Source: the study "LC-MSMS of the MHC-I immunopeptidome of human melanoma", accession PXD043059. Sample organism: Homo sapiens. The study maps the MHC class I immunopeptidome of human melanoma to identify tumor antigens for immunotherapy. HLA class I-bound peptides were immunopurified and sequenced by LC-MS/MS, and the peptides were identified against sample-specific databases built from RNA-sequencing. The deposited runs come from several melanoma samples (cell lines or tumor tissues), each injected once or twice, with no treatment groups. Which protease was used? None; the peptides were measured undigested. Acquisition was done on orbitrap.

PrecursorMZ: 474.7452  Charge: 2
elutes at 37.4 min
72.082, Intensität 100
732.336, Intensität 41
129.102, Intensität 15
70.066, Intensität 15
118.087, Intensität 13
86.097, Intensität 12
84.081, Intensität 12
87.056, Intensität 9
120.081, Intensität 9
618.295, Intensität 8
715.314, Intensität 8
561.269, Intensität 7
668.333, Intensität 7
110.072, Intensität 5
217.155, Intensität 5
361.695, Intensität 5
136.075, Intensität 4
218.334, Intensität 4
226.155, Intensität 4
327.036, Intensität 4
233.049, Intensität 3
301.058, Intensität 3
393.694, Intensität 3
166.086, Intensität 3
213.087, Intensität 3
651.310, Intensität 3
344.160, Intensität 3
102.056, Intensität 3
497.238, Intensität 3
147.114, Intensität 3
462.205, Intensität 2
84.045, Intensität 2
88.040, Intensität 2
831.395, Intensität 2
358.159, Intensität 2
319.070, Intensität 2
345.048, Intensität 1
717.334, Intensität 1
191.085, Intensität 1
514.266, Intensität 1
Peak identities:
m/z 72.082: imm(V)
m/z 732.336: b7
m/z 118.087: y1
m/z 84.081: imm(K-NH3)
m/z 87.056: imm(N)
m/z 618.295: b6
m/z 715.314: b7-NH3
m/z 561.269: b5
m/z 668.333: b7-CH4SO
m/z 217.155: y2
m/z 462.205: b4
m/z 88.040: imm(D)
m/z 831.395: b8
m/z 358.159: b7-NH3++
m/z 191.085: a2
Best candidate: M[Oxidation]AKDVGNVV [0.99]
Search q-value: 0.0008; Stretches of unproven order: M1-D4